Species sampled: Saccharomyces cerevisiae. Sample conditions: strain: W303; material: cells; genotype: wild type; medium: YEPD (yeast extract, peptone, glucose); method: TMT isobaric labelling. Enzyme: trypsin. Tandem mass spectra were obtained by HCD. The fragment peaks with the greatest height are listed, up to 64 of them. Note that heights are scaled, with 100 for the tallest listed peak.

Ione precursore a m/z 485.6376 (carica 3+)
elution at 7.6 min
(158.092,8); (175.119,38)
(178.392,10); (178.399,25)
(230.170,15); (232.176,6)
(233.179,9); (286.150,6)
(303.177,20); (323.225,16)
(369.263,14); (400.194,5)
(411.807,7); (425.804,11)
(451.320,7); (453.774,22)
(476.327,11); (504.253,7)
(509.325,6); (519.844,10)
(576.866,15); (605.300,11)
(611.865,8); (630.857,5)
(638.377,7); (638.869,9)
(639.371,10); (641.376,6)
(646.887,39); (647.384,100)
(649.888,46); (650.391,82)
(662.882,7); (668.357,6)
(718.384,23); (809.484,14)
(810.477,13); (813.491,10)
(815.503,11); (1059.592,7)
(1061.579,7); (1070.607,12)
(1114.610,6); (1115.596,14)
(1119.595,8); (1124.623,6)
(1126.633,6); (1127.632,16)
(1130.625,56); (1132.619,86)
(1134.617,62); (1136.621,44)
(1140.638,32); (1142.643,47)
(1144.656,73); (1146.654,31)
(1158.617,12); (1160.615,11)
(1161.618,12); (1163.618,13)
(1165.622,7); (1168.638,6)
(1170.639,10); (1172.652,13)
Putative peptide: [TMTpro]-K[TMTpro]ITSNQR
Match confidence: 0.90
Next best: none found
Elemental formula: C50[13C]14H113N15[15N]4O18
Calculated monoisotopic mass: 1453.8862 Da
Precursor error: +3.3 ppm
Explained intensity: 14%
Backbone bonds with an ion: 6 of 6
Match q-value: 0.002
From protein: Phosphoglycerate kinase (PGK1, P00560)
Protein's organism: Saccharomyces cerevisiae
Order taken from the database: none
Assignments:
(158.092,8) "y1-NH3"; (175.119,38) "y1"
(178.392,10) "?"; (178.399,25) "?"
(230.170,15) "?"; (232.176,6) "?"
(233.179,9) "?"; (286.150,6) "y2-NH3"
(303.177,20) "y2"; (323.225,16) "?"
(369.263,14) "b1++"; (400.194,5) "y3-NH3"
(411.807,7) "?"; (425.804,11) "b2++"
(451.320,7) "?"; (453.774,22) "?"
(476.327,11) "b3++"; (504.253,7) "y4"
(509.325,6) "?"; (519.844,10) "b4++"
(576.866,15) "b5++"; (605.300,11) "y5"
(611.865,8) "?"; (630.857,5) "?"
(638.377,7) "?"; (638.869,9) "?"
(639.371,10) "?"; (641.376,6) "?"
(646.887,39) "?"; (647.384,100) "?"
(649.888,46) "?"; (650.391,82) "?"
(662.882,7) "?"; (668.357,6) "?"
(718.384,23) "y6"; (809.484,14) "?"
(810.477,13) "?"; (813.491,10) "?"
(815.503,11) "?"; (1059.592,7) "?"
(1061.579,7) "?"; (1070.607,12) "?"
(1114.610,6) "?"; (1115.596,14) "?"
(1119.595,8) "?"; (1124.623,6) "?"
(1126.633,6) "?"; (1127.632,16) "?"
(1130.625,56) "?"; (1132.619,86) "?"
(1134.617,62) "?"; (1136.621,44) "?"
(1140.638,32) "?"; (1142.643,47) "?"
(1144.656,73) "?"; (1146.654,31) "?"
(1158.617,12) "?"; (1160.615,11) "?"
(1161.618,12) "?"; (1163.618,13) "?"
(1165.622,7) "?"; (1168.638,6) "?"
(1170.639,10) "?"; (1172.652,13) "?"